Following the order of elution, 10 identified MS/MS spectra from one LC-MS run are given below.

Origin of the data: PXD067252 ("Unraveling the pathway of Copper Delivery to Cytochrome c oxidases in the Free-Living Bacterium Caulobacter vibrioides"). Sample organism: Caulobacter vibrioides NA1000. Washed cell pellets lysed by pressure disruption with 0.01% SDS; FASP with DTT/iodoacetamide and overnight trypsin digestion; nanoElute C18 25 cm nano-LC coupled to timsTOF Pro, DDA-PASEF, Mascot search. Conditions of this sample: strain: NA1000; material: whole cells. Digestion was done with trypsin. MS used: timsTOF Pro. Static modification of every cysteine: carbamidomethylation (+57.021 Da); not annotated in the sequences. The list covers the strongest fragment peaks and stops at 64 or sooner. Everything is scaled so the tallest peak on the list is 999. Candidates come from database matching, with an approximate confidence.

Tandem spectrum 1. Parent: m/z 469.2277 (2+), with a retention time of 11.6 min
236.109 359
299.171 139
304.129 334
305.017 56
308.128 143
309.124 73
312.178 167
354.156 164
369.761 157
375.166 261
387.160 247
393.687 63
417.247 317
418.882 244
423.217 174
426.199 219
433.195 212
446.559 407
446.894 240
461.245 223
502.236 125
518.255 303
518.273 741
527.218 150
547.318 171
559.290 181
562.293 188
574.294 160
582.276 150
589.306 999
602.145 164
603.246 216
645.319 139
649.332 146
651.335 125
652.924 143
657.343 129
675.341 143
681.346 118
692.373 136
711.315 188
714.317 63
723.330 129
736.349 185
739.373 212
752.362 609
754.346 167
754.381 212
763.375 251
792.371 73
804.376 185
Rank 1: ANYANTQR
Confidence: 90%
Other possibilities: none close
Precursor error: -0.5 ppm
Intensity explained: 21%
Bonds covered: 3 of 7
Source protein: TonB-dependent receptor (CCNA_00170, A0A0H3C649)
Fragment ions:
518.273,y(4)
589.306,y(5)
752.362,y(6)

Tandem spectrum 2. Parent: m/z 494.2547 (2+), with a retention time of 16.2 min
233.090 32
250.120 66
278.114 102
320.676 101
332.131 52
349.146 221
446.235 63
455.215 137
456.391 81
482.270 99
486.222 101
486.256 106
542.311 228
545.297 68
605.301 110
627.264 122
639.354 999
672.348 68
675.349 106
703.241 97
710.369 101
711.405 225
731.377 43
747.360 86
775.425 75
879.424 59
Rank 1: NYAPAPAQR
Confidence: 90%
Other possibilities: none close
Precursor error: +1.5 ppm
Intensity explained: 46%
Bonds covered: 3 of 8
Source protein: Uncharacterized protein (CCNA_02523, A0A0H3CA02)
Fragment ions:
250.120,a(2)
278.114,b(2)
349.146,b(3)
542.311,y(5)
639.354,y(6)

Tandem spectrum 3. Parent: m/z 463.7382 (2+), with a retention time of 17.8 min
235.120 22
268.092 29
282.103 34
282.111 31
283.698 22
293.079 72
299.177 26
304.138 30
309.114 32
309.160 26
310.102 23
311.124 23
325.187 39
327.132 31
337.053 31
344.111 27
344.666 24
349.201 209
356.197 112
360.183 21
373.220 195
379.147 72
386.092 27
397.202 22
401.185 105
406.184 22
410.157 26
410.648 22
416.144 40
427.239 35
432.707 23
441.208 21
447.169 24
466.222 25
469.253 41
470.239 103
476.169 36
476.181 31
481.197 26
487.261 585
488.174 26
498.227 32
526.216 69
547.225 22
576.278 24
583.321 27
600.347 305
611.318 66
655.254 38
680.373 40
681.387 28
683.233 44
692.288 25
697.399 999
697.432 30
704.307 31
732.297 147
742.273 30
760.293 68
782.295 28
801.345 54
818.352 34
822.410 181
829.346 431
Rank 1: NDPINPTR
Confidence: 99%
Other possibilities: none close
Precursor error: +0.1 ppm
Intensity explained: 53%
Bonds covered: 4 of 7
Source protein: Outer membrane protein assembly factor BamA (bamA, A0A0H3C9L0)
Fragment ions:
310.102,b(3)-NH3
325.187,internal PIN
327.132,b(3)
349.201,y(6)(2+)
356.197,y(3)-NH3
373.220,y(3)
469.253,y(4)-H2O
470.239,y(4)-NH3
487.261,y(4)
583.321,y(5)-NH3
600.347,y(5)
680.373,y(6)-NH3
697.399,y(6)

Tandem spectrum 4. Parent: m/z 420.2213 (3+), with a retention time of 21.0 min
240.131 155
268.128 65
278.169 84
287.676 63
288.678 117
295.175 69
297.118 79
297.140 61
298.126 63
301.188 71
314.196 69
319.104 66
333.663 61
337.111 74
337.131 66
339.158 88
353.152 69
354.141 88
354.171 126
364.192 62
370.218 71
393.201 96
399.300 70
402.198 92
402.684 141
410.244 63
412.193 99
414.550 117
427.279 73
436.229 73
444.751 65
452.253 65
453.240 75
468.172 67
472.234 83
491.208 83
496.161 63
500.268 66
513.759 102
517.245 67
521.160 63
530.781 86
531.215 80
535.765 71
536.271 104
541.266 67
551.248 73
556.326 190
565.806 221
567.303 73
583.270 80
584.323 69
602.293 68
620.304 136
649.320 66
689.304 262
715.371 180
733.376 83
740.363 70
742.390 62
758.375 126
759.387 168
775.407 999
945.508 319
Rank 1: QANGISDELRR
Confidence: 90%
Other possibilities: none close
Precursor error: -0.4 ppm
Intensity explained: 37%
Bonds covered: 4 of 10
Source protein: Polar localization protein TipN (tipN, A0A0H3C899)
Fragment ions:
278.169,y(4)-H2O(2+)
297.118,b(3)-NH3
314.196,y(2)-NH3
353.152,b(4)-H2O
354.141,b(4)-NH3
414.550,p-NH3(3+)
427.279,y(3)-NH3
436.229,y(7)-NH3(2+)
444.751,y(7)(2+)
556.326,y(4)-NH3
565.806,y(10)(2+)
758.375,y(6)-NH3
775.407,y(6)
945.508,y(8)

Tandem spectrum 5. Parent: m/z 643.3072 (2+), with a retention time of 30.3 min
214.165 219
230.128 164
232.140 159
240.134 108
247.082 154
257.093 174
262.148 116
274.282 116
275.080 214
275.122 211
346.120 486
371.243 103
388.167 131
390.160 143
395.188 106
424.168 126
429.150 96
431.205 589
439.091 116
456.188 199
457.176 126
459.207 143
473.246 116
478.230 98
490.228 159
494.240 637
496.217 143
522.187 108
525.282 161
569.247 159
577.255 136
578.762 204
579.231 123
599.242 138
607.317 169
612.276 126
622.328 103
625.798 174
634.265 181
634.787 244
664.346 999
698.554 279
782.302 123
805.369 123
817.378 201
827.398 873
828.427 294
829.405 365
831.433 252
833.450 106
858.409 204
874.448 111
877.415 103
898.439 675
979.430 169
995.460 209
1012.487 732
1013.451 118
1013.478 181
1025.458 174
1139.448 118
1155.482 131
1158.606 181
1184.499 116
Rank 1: LCNAYGLTMSR
Confidence: 99%
Other possibilities: none close
Precursor error: +3.4 ppm
Intensity explained: 44%
Bonds covered: 7 of 10
Source protein: Cupin domain transcriptional regulator (CCNA_02073, A0A0H3C8W9)
Fragment ions:
262.148,y(2)
346.120,internal CNA
388.167,b(3)
431.205,a(4)
459.207,b(4)
494.240,y(4)
607.317,y(5)
634.787,p-NH3(2+)
664.346,y(6)
827.398,y(7)
898.439,y(8)
995.460,y(9)-NH3
1012.487,y(9)
1155.482,y(10)-NH3

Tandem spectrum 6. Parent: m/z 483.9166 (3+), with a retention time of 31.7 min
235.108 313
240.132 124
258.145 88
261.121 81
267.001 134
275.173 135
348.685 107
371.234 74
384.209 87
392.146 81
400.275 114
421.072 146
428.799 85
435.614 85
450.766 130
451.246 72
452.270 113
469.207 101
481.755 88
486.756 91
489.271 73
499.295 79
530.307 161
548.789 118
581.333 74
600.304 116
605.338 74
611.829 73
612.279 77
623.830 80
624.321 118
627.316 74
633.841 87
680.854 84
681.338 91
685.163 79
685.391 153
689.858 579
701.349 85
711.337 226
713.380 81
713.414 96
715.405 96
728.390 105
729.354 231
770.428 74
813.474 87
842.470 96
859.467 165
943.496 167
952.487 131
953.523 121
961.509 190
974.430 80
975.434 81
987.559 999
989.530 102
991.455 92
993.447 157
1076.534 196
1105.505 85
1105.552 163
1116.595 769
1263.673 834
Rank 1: ADFESLRDQLQK
Confidence: 99%
Other possibilities: none close
Precursor error: +1.4 ppm
Intensity explained: 41%
Bonds covered: 6 of 11
Source protein: Flagellin FljL (fljL, P18914)
Fragment ions:
258.145,y(2)-NH3
275.173,y(2)
371.234,y(3)-NH3
392.146,internal DFE
450.766,y(7)(2+)
499.295,y(4)-NH3
623.830,y(10)-NH3(2+)
680.854,y(11)-H2O(2+)
681.338,y(11)-NH3(2+)
689.858,y(11)(2+)
770.428,y(6)-NH3
987.559,y(8)
1116.595,y(9)
1263.673,y(10)

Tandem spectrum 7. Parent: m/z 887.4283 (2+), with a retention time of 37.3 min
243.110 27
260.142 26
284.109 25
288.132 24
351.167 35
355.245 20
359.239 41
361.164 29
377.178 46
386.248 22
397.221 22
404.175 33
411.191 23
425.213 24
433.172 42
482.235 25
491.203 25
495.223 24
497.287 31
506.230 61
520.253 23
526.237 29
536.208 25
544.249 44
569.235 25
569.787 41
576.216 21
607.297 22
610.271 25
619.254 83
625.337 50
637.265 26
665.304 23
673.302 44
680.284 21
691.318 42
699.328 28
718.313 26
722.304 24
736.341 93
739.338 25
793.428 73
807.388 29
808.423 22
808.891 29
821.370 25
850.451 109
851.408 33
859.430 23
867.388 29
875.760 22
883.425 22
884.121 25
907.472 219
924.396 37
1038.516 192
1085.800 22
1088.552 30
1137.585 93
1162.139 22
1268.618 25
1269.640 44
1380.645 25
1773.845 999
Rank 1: GTFAEMVMGGPAHEAIR
Confidence: 99%
Other possibilities: none close
Precursor error: +4.6 ppm
Intensity explained: 65%
Bonds covered: 9 of 16
Source protein: S-adenosylmethionine-dependent methyltransferase (CCNA_03449, A0A0H3CDB0)
Fragment ions:
288.132,b(3)-H2O
359.239,y(3)
377.178,b(4)
506.230,b(5)
619.254,b(6)-H2O
625.337,y(5)
637.265,b(6)
699.328,y(13)(2+)
718.313,b(7)-H2O
736.341,b(7)
793.428,y(7)
850.451,y(8)
867.388,b(8)
907.472,y(9)
924.396,b(9)
1038.516,y(10)
1137.585,y(11)
1268.618,y(12)
1380.645,y(13)-NH3
1773.845,p

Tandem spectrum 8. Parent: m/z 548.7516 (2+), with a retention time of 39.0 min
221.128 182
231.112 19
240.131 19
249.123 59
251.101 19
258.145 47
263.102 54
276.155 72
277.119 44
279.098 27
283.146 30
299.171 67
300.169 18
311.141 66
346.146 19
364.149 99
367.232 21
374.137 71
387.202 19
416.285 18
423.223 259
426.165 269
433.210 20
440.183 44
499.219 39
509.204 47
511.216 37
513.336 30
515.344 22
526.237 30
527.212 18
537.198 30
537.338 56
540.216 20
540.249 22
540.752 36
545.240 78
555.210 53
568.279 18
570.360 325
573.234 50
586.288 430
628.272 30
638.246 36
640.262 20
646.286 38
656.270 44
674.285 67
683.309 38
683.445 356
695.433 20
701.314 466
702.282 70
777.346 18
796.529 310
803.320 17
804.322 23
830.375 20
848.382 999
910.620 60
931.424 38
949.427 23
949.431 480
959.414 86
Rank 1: FTFDYFEK
Confidence: 99%
Other possibilities: none close
Precursor error: -2.4 ppm
Intensity explained: 66%
Bonds covered: 6 of 7
Source protein: TetR-family transcriptional regulator (CCNA_02691, A0A0H3CAH4)
Fragment ions:
221.128,a(2)
231.112,b(2)-H2O
249.123,b(2)
251.101,internal DY-CO
258.145,y(2)-H2O
263.102,internal FD
276.155,y(2)
277.119,internal FE
279.098,internal DY
283.146,internal YF-CO
311.141,internal YF
364.149,internal TFD
423.223,y(3)
426.165,internal FDY
440.183,internal YFE
511.216,b(4)
527.212,internal TFDY
555.210,internal DYFE
568.279,y(4)-H2O
573.234,internal FDYF
586.288,y(4)
646.286,a(5)
656.270,b(5)-H2O
674.285,b(5)
683.309,y(5)-H2O
701.314,y(5)
830.375,y(6)-H2O
848.382,y(6)
931.424,y(7)-H2O
949.431,y(7)
Probably mixed in: ANILIGPVGLK/2 at m/z 547.85, with b(3) 299.171, y(4) 416.285, y(5) 513.336, y(6) 570.360, y(7) 683.445, y(8) 796.529

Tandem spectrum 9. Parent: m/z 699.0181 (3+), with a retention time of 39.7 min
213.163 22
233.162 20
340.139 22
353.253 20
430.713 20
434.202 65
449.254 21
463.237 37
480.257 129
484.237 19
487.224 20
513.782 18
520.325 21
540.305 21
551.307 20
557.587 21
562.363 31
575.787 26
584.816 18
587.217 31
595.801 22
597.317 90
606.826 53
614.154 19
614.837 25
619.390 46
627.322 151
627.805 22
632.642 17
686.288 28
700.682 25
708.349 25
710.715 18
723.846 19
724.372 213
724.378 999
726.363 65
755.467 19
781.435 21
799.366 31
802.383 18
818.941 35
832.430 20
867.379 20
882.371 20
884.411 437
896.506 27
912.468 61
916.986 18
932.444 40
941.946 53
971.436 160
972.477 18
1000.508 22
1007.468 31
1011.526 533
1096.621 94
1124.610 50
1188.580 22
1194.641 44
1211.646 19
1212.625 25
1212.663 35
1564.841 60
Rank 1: VLIVHGYNDLSCPFFASR
Confidence: 99%
Other possibilities: none close
Precursor error: -1.5 ppm
Intensity explained: 69%
Bonds covered: 10 of 17
Source protein: Carboxypeptidase S1 (CCNA_03531, A0A0H3CDB9)
Fragment ions:
213.163,b(2)
434.202,y(7)-NH3(2+)
463.237,y(4)-NH3
480.257,y(4)
562.363,b(5)
597.317,b(11)-H2O(2+)
619.390,b(6)
627.322,y(5)
724.378,y(6)
726.363,b(13)-NH3(2+)
867.379,y(7)-NH3
884.411,y(7)
896.506,b(8)
941.946,y(16)(2+)
971.436,y(8)
1011.526,b(9)
1096.621,a(10)
1124.610,b(10)
1211.646,b(11)

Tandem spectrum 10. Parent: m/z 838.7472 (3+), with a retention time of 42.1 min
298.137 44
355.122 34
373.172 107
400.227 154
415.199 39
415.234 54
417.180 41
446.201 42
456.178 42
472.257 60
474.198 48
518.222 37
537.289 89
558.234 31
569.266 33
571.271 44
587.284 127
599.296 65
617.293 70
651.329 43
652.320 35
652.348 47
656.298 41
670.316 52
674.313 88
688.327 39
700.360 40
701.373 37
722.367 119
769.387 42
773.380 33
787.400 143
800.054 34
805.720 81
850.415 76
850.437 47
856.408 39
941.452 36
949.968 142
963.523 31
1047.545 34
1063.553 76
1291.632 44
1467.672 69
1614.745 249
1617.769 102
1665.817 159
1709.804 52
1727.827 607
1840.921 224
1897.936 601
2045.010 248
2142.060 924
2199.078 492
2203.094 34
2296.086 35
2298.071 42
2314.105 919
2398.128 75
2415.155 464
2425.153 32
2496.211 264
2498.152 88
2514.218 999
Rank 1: VTDGPFGIIFCNETIQANHPQR
Confidence: 99%
Other possibilities: none close
Precursor error: +3.0 ppm
Intensity explained: 78%
Bonds covered: 16 of 21
Source protein: Phosphatidylglycerol--prolipoprotein diacylglyceryl transferase (lgt, B8GZV6)
Fragment ions:
298.137,b(3)-H2O
373.172,b(4)
400.227,y(3)
415.234,internal PFGI
417.180,internal DGPF
537.289,y(4)
617.293,b(6)
651.329,y(5)
656.298,b(7)-H2O
674.313,b(7)
722.367,y(6)
769.387,b(8)-H2O
787.400,b(8)
805.720,y(21)(3+)
850.437,y(7)
963.523,y(8)
1047.545,b(10)
1467.672,y(12)
1614.745,y(13)
1709.804,y(14)-H2O
1727.827,y(14)
1840.921,y(15)
1897.936,y(16)
2045.010,y(17)
2142.060,y(18)
2199.078,y(19)
2296.086,y(20)-H2O
2314.105,y(20)
2398.128,y(21)-NH3
2415.155,y(21)
2514.218,p